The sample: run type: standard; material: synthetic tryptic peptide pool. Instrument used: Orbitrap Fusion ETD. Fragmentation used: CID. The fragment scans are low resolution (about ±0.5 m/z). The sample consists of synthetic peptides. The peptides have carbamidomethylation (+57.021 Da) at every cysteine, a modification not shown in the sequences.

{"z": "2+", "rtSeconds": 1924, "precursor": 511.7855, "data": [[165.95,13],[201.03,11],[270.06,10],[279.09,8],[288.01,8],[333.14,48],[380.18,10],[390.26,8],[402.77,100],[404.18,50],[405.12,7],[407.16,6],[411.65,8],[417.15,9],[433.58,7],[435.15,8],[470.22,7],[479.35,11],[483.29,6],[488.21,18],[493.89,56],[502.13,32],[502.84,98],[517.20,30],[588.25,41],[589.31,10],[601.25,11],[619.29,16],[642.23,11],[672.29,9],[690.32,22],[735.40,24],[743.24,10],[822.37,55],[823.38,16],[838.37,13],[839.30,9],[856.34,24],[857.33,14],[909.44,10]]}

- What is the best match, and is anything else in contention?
  - LSSFALAGTR [confident, 99%]

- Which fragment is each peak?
  201.03 b2
270.06 b3-H2O
288.01 b3
333.14 y3
402.77 y8-H2O²⁺
404.18 y4
405.12 y4 isotope
407.16 a4
411.65 y8²⁺
417.15 b4-H2O
435.15 b4
488.21 b5-H2O
502.84 precursor-H2O²⁺
517.20 y5
588.25 y6
589.31 y6 isotope
601.25 b6-H2O
619.29 b6
672.29 b7-H2O
690.32 b7
735.40 y7
822.37 y8
823.38 y8 isotope
909.44 y9